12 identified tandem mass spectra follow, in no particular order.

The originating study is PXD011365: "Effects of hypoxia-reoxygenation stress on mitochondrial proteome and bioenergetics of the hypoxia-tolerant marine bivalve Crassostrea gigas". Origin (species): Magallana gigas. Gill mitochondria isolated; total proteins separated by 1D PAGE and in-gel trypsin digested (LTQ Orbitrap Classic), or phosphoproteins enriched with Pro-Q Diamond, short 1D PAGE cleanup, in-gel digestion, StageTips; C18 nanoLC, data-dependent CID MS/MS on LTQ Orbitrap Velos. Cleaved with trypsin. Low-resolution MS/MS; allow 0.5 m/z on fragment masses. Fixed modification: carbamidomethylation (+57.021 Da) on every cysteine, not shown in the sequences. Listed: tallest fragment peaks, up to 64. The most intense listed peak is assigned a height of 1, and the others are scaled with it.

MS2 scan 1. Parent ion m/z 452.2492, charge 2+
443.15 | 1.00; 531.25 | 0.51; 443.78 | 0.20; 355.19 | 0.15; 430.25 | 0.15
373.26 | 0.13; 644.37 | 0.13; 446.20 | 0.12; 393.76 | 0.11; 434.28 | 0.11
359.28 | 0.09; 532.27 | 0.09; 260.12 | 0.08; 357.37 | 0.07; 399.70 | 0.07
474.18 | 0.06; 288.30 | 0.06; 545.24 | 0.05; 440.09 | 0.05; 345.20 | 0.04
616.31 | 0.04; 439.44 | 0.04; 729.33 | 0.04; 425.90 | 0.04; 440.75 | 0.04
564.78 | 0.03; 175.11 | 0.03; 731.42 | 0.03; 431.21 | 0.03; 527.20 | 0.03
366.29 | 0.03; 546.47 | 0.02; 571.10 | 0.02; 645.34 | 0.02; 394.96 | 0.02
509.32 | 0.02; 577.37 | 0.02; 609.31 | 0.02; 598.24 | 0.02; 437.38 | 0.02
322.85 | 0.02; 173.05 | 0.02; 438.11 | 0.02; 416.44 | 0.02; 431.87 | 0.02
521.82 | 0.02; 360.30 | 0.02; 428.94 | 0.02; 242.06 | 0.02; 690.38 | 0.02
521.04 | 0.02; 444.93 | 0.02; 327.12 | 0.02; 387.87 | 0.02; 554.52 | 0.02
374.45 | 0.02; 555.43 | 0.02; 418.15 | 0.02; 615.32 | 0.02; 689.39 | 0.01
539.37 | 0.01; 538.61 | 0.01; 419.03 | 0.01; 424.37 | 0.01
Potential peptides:
1. DGSITAAIR, 99%
PTMs: none
Molecular formula: C37H66N12O14
Precursor error: +1.9 ppm
Observed mass: 902.484 Da
Matched peaks: 175.11 y1; 288.30 y2; 359.28 y3; 430.25 y4; 531.25 y5; 644.37 y6; 731.42 y7; 366.29 y7(2+); 260.12 b3; 373.26 b4; 474.18 b5; 545.24 b6; 616.31 b7; 729.33 b8; 355.19 b4-H2O; 527.20 b6-H2O; 598.24 b7-H2O; 345.20 a4; 446.20 a5; 443.15 precursor-H2O(2+); 360.30 y3 isotope; 374.45 b4 isotope; 431.21 y4 isotope; 532.27 y5 isotope; 645.34 y6 isotope

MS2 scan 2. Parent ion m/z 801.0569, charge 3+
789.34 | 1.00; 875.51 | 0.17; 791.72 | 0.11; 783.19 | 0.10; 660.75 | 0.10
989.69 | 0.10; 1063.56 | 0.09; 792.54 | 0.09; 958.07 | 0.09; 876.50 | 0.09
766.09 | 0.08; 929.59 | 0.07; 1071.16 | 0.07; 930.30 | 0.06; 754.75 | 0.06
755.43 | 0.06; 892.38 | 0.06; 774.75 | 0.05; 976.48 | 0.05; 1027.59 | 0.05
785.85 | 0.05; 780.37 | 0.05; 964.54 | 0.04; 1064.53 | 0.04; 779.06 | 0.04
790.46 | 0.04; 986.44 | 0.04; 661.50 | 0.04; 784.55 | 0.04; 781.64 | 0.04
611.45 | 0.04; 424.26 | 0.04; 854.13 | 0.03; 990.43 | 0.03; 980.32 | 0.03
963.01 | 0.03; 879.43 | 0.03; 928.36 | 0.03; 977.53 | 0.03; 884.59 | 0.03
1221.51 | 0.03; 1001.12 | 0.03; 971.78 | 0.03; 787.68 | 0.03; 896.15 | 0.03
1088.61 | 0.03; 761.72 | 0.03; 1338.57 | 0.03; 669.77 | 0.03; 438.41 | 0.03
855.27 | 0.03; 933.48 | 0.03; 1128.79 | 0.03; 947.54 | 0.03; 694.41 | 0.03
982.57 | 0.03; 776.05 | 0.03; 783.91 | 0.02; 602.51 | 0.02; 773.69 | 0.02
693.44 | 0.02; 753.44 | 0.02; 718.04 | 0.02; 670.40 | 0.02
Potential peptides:
1. IGCASGFWGDTSVSTPQLIYGGK, 90%
PTMs: only the fixed ones
Molecular formula: C107H161N27O34S
Precursor error: +2.9 ppm
Observed mass: 2400.149 Da
Matched peaks: 424.26 y4; 875.51 y8; 976.48 y9; 1063.56 y10; 879.43 b8; 1338.57 b13; 989.69 b19(2+); 660.75 b13-H2O(2+); 977.53 y9 isotope; 1064.53 y10 isotope

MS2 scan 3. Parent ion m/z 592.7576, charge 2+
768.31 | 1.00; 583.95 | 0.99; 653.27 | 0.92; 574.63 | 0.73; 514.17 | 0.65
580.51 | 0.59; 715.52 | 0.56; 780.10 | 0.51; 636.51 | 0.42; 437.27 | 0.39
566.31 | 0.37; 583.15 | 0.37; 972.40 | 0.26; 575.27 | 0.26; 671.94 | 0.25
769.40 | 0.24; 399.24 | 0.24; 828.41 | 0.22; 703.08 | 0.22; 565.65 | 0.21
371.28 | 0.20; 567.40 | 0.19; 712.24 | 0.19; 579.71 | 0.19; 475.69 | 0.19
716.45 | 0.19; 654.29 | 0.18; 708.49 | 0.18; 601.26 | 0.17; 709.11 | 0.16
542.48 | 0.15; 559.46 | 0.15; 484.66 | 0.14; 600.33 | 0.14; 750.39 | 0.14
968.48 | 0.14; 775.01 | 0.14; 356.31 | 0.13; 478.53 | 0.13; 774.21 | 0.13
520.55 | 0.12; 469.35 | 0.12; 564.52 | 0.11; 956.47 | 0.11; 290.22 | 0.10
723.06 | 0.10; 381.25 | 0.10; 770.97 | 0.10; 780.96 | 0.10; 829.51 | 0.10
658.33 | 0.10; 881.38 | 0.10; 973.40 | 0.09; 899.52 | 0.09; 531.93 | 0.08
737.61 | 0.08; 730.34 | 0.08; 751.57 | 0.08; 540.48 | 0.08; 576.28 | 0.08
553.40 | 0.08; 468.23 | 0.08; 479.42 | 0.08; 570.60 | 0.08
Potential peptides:
1. ESSLDSEFDR, 99%
PTMs: none
Molecular formula: C48H73N13O22
Precursor error: +1.1 ppm
Observed mass: 1183.501 Da
Matched peaks: 290.22 y2; 437.27 y3; 566.31 y4; 653.27 y5; 768.31 y6; 881.38 y7; 968.48 y8; 399.24 b4-H2O; 514.17 b5-H2O; 601.26 b6-H2O; 730.34 b7-H2O; 583.95 precursor-H2O(2+); 654.29 y5 isotope; 769.40 y6 isotope

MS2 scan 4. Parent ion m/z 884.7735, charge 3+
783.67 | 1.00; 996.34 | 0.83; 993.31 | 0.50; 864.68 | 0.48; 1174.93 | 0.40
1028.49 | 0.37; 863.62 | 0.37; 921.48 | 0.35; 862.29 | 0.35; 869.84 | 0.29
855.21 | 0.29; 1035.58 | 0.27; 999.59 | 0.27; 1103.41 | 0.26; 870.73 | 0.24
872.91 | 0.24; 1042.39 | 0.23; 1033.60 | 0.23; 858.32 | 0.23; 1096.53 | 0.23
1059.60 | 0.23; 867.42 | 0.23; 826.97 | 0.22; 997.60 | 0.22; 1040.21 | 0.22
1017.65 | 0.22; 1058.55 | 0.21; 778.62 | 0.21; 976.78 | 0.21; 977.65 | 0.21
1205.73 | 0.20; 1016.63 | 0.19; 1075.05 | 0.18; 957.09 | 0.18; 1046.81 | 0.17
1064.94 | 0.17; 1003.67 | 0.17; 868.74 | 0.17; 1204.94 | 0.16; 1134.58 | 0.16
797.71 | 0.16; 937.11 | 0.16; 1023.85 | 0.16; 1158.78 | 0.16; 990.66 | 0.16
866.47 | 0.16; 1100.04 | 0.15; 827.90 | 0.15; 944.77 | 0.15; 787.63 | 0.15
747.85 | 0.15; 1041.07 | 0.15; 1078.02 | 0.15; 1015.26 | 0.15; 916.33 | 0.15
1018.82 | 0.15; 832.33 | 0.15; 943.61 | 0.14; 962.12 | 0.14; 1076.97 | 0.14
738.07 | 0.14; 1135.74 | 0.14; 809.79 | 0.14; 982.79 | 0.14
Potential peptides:
1. KADAWKDYQDAAMVDMILETLPK, 90%
PTMs: none
Molecular formula: C118H186N28O37S2
Precursor error: +0.4 ppm
Observed mass: 2651.299 Da
Matched peaks: 1059.60 y9; 1158.78 y10; 747.85 b13(2+); 1033.60 b18(2+)

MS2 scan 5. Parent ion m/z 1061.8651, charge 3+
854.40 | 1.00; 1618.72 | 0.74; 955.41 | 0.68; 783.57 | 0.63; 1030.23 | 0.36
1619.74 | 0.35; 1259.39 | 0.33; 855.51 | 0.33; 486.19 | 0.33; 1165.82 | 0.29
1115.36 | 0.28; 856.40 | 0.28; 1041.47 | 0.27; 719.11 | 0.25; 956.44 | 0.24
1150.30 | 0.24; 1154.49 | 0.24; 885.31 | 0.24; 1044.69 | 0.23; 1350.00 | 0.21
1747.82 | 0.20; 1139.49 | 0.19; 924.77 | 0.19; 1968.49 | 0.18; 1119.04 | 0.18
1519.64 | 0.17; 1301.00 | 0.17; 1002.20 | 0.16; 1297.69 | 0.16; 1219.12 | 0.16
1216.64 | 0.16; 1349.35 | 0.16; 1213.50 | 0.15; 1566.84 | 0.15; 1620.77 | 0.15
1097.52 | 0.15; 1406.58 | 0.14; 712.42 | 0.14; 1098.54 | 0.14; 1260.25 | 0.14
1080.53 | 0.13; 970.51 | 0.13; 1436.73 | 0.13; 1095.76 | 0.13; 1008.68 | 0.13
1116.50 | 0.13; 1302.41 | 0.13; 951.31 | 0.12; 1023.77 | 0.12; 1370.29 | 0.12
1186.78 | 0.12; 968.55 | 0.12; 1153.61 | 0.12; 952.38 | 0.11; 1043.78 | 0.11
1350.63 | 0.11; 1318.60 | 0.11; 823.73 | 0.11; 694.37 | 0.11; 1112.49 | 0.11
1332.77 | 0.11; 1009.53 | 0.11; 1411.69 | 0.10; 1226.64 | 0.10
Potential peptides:
1. AADPDDNSVLNFFLVEPISAITPDGVPVDR, 90%
PTMs: none
Molecular formula: C142H219N35O48
Precursor error: -1.2 ppm
Observed mass: 3182.573 Da
Matched peaks: 486.19 y4; 854.40 y8; 955.41 y9; 1139.49 y11; 1226.64 y12; 1436.73 y14; 719.11 y14(2+); 783.57 y15(2+); 1150.30 y21(2+); 885.31 b9; 1112.49 b11; 1259.39 b12; 1406.58 b13; 1519.64 b14; 1618.72 b15; 1747.82 b16; 1115.36 b21(2+); 1165.82 b22(2+); 1350.00 b26(2+); 855.51 y8 isotope; 956.44 y9 isotope; 1260.25 b12 isotope; 1619.74 b15 isotope

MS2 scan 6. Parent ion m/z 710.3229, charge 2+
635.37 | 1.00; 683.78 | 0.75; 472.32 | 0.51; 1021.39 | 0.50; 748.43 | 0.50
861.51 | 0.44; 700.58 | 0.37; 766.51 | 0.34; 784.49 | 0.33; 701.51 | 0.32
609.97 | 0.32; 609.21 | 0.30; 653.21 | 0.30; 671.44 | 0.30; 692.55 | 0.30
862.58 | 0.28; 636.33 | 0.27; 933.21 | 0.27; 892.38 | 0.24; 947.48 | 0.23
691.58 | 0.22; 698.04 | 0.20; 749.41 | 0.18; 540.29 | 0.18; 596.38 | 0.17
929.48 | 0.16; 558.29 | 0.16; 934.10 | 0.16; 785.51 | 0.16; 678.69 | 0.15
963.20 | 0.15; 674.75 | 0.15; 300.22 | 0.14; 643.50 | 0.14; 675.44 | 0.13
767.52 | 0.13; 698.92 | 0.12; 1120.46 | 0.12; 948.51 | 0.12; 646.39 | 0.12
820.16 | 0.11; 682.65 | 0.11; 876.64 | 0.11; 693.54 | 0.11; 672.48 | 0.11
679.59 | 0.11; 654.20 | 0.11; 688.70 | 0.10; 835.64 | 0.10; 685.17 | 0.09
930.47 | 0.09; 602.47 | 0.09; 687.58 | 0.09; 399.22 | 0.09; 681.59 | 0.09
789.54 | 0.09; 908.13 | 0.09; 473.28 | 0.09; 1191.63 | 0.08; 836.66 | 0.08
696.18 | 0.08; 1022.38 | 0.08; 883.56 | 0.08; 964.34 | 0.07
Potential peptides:
1. DIAVEDMNDLER, 90%
PTMs: none
Molecular formula: C57H94N16O24S
Precursor error: -2.5 ppm
Observed mass: 1418.631 Da
Matched peaks: 646.39 y5; 892.38 y7; 1021.39 y8; 1120.46 y9; 1191.63 y10; 596.38 y10(2+); 653.21 y11(2+); 300.22 b3; 399.22 b4; 1022.38 y8 isotope

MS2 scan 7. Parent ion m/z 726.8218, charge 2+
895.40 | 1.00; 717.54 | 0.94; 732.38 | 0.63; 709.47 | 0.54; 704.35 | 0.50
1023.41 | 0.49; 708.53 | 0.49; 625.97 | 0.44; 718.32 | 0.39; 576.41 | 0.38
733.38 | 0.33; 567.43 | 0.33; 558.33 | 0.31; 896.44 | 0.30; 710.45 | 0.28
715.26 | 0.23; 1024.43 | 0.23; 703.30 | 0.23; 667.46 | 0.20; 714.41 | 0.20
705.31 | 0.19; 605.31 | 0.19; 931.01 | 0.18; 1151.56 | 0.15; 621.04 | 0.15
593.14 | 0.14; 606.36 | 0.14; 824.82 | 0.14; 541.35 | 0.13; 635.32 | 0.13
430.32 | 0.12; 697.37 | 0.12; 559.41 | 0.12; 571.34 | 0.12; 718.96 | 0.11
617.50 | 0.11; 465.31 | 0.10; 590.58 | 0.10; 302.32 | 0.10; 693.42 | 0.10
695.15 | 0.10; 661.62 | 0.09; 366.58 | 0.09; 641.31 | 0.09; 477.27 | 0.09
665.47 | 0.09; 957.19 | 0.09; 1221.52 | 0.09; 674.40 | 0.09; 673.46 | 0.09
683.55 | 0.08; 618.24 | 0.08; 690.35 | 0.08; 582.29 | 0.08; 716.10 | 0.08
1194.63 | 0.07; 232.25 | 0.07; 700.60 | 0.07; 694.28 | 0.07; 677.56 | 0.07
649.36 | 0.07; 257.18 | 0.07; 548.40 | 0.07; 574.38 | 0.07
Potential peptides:
1. MAVQQYPCNEGR, 99%
PTMs: only the fixed ones
Molecular formula: C59H93N19O20S2
Precursor error: +0.3 ppm
Protein match: Uncharacterized protein (A0A8W8IJ70)
Observed mass: 1451.629 Da
Matched peaks: 232.25 y2; 635.32 y5; 732.38 y6; 895.40 y7; 1023.41 y8; 1151.56 y9; 576.41 y9(2+); 625.97 y10(2+); 661.62 y11(2+); 302.32 b3; 430.32 b4; 558.33 b5; 1221.52 b10; 618.24 y5-NH3; 541.35 b5-NH3; 703.30 b6-H2O; 704.35 b6-NH3; 693.42 a6; 717.54 precursor-H2O(2+); 559.41 b5 isotope; 705.31 b6-NH3 isotope; 733.38 y6 isotope; 896.44 y7 isotope; 1024.43 y8 isotope

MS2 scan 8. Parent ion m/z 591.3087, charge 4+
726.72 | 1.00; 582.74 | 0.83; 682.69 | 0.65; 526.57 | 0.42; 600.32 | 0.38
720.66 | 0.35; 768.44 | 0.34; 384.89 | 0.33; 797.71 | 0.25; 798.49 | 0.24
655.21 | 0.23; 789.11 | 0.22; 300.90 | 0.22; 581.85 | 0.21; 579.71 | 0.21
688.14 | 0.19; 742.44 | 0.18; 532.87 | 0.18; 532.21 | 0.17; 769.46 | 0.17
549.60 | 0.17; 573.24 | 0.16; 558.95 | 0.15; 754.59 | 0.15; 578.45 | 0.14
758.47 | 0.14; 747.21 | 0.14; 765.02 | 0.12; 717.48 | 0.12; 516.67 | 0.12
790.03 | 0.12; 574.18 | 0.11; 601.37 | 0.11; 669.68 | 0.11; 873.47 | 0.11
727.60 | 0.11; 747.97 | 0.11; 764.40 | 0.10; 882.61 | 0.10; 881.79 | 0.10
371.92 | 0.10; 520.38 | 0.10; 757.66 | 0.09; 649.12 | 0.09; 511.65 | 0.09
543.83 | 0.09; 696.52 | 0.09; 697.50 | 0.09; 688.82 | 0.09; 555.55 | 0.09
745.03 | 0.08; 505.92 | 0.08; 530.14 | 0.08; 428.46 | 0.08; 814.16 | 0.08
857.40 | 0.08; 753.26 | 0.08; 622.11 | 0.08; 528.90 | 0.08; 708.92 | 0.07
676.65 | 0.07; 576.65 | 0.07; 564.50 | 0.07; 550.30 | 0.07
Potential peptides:
1. ANDVVHVIDKNTSNSPAPGLWK, 99%
PTMs: none
Molecular formula: C104H164N30O33
Precursor error: -0.9 ppm
Observed mass: 2361.206 Da
Matched peaks: 600.32 y5; 768.44 y7; 384.89 y7(2+); 528.90 y10(2+); 622.11 y17(3+); 726.72 y20(3+); 754.59 b14(2+); 300.90 y5(2+) or b3; 601.37 y5 isotope; 769.46 y7 isotope

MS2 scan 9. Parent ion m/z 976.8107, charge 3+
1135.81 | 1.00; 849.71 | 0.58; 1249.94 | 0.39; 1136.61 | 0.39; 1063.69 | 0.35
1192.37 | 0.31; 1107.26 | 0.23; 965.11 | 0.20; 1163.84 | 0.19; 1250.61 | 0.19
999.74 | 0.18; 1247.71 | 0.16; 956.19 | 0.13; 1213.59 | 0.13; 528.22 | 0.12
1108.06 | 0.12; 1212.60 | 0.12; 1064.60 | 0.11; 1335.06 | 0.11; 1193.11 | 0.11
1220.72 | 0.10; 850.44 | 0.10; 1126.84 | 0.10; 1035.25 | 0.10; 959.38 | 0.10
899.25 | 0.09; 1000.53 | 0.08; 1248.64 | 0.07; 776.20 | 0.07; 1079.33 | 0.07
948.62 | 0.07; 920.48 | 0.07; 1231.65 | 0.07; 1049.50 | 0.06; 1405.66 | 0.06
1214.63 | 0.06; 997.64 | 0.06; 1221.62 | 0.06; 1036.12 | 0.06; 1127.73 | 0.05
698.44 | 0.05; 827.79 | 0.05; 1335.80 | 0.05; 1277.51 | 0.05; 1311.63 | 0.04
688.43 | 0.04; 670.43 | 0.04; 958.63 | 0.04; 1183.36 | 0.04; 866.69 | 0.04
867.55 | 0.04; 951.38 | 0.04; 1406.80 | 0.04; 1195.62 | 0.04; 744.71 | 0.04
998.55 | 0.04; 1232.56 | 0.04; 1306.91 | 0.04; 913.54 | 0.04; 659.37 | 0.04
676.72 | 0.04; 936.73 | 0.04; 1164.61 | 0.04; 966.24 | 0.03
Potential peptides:
1. EMGLDLGSGASNVPINFTKDDINMYVK, 99%
PTMs: none
Molecular formula: C127H202N32O43S2
Precursor error: +2.0 ppm
Protein match: Glycerol-3-phosphate dehydrogenase (A0A8W8L148)
Observed mass: 2927.410 Da
Matched peaks: 997.64 y8; 849.71 y14(2+); 899.25 y15(2+); 956.19 y16(2+); 999.74 y17(2+); 1035.25 y18(2+); 1063.69 y19(2+); 1107.26 y20(2+); 1135.81 y21(2+); 1192.37 y22(2+); 1249.94 y23(2+); 1335.06 y25(2+); 659.37 b6; 1231.65 b13; 1126.84 y21-H2O(2+); 528.22 b5-H2O; 1213.59 b13-H2O; 998.55 y8 isotope; 1214.63 b13-H2O isotope; 1232.56 b13 isotope

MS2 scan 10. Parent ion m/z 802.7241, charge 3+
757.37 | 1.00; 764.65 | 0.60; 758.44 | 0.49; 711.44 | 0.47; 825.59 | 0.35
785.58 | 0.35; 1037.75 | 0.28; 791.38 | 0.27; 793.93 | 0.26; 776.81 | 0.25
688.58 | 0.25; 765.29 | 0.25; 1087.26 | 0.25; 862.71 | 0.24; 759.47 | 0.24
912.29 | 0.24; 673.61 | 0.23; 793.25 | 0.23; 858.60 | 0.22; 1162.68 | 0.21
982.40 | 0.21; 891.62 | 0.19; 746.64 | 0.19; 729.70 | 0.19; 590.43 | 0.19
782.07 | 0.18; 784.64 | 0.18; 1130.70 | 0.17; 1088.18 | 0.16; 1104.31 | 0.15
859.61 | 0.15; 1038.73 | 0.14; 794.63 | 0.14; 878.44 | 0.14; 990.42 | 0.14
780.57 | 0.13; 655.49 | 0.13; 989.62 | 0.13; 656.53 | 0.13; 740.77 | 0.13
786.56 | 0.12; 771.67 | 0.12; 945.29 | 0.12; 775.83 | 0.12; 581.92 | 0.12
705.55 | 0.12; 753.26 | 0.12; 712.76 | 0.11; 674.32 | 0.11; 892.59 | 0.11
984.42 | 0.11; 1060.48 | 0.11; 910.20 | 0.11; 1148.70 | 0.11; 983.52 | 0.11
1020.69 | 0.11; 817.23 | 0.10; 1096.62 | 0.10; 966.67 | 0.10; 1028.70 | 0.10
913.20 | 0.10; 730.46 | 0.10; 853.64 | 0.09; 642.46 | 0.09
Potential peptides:
1. DASDRVIPQFEEQWDKEVSK, 99%
PTMs: none
Molecular formula: C105H160N28O37
Precursor error: +0.2 ppm
Observed mass: 2405.150 Da
Matched peaks: 590.43 y5; 705.55 y6; 891.62 y7; 1148.70 y9; 776.81 y12(2+); 825.59 y13(2+); 764.65 y19(3+); 757.37 b7; 982.40 b9; 1037.75 b17(2+); 1087.26 b18(2+); 892.59 y7 isotope; 983.52 b9 isotope

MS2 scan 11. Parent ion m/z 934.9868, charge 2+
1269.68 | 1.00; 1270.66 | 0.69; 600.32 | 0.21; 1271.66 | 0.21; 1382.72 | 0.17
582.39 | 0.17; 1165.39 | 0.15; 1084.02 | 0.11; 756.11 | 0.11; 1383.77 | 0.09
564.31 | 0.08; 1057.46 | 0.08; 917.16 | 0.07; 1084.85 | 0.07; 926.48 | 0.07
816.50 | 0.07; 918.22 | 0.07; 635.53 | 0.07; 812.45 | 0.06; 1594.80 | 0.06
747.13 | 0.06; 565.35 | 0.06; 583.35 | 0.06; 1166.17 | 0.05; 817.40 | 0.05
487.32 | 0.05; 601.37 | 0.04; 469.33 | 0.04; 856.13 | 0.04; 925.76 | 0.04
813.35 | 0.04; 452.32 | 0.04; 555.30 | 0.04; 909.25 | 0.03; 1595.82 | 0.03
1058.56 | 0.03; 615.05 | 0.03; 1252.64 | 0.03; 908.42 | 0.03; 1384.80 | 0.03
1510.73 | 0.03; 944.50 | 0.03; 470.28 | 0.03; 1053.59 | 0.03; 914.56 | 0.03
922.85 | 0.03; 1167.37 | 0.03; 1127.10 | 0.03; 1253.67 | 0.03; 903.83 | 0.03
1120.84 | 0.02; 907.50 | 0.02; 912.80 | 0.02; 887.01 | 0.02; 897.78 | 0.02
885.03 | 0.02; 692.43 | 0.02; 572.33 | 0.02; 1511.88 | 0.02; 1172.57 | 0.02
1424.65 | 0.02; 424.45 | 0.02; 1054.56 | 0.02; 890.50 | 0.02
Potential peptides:
1. TGSIQLPDLQNQEAVQK, 99%
PTMs: none
Molecular formula: C79H133N23O29
Precursor error: -2.6 ppm
Observed mass: 1867.959 Da
Matched peaks: 816.50 y7; 944.50 y8; 1057.46 y9; 1172.57 y10; 1269.68 y11; 1382.72 y12; 1510.73 y13; 756.11 y13(2+); 856.13 y15(2+); 487.32 b5; 600.32 b6; 812.45 b8; 1053.59 b10; 1424.65 b13; 1594.80 b15; 1252.64 y11-NH3; 469.33 b5-H2O; 582.39 b6-H2O; 907.50 b9-H2O; 908.42 b9-NH3; 572.33 a6; 601.37 b6 isotope; 813.35 b8 isotope; 1054.56 b10 isotope; 1058.56 y9 isotope; 1253.67 y11-NH3 isotope; 1270.66 y11 isotope; 1383.77 y12 isotope; 1511.88 y13 isotope; 1595.82 b15 isotope

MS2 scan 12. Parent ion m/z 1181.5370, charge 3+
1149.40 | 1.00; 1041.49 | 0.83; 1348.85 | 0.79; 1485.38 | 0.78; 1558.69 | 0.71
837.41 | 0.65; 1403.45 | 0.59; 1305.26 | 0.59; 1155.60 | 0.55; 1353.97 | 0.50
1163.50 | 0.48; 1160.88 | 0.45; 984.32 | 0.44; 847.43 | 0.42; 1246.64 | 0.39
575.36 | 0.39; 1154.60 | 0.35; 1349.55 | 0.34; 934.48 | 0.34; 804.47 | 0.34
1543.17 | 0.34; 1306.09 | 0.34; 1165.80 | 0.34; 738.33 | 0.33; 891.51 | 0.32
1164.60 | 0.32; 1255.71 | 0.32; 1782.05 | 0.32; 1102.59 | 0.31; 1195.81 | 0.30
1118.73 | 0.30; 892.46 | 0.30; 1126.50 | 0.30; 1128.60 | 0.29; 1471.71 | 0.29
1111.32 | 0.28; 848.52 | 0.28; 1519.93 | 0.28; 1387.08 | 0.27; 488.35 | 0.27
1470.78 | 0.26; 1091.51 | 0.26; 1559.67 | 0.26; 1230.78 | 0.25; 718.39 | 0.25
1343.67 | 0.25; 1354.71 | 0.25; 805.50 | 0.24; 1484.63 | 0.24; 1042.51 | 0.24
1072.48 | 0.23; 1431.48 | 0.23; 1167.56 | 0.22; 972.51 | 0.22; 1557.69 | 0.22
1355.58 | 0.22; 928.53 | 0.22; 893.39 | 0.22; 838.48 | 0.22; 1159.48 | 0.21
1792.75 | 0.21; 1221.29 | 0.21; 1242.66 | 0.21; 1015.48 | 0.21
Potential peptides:
1. IVYEEGGVSPAGSPSQENDDEEVLGFVYSPDEK, 99%
PTMs: none
Molecular formula: C154H228N36O60
Precursor error: -0.1 ppm
Observed mass: 3541.589 Da
Matched peaks: 488.35 y4; 575.36 y5; 738.33 y6; 837.41 y7; 1041.49 y9; 1154.60 y10; 928.53 y16(2+); 1149.40 y20(2+); 1221.29 y22(2+); 1305.26 y24(2+); 1348.85 y25(2+); 1519.93 y29(2+); 847.43 b8; 934.48 b9; 1102.59 b11; 1159.48 b12; 1246.64 b13; 1343.67 b14; 1558.69 b16; 1353.97 b26(2+); 1403.45 b27(2+); 1484.63 b28(2+); 1091.51 y19-H2O(2+); 1242.66 b24-H2O(2+); 838.48 y7 isotope; 848.52 b8 isotope; 1042.51 y9 isotope; 1559.67 b16 isotope